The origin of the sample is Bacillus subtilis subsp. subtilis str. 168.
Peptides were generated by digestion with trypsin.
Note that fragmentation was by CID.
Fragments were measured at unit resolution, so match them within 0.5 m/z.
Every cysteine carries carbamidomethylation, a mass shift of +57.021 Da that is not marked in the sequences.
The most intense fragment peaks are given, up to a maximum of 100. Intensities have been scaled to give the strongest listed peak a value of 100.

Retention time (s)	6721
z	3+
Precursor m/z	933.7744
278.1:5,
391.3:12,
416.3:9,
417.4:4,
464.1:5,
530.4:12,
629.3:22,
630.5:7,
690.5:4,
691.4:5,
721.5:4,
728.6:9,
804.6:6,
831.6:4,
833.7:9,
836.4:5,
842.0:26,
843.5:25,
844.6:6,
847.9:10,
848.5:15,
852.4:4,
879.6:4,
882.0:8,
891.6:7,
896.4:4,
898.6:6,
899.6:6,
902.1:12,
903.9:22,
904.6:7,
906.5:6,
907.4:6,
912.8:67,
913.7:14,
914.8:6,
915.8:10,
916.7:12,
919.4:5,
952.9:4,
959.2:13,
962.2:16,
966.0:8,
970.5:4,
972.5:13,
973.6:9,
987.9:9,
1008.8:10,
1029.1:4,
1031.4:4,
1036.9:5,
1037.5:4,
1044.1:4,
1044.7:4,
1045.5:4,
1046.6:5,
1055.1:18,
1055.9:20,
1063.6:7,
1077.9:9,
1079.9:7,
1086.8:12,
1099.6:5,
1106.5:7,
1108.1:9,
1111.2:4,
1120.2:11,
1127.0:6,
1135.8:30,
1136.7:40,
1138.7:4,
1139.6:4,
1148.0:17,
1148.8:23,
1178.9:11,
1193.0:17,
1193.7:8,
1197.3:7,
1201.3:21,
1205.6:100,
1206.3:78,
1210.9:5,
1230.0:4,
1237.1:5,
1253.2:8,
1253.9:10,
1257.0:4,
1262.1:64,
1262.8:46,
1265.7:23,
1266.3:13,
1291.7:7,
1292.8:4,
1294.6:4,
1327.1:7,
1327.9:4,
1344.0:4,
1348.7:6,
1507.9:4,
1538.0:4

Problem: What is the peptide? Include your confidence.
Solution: {"NYINGEWVESKTDQYEDVVNPATK": 0.99}

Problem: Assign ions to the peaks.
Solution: b2 278.1; b3 391.3; y4 416.3; y5 530.4; y6 629.3; b6 691.4; y7 728.6; y14^2 804.6; y8 843.5; y8+i 844.6; y15^2 847.9; y16^2 912.8; y17^2 962.2; y9 972.5; y9+i 973.6; y18^2 1055.1; b19^2 or y10 1135.8; y20^2 1148.0; b20^2 1193.0; y21^2 1205.6; y22^2 1262.1; b23^2 1327.1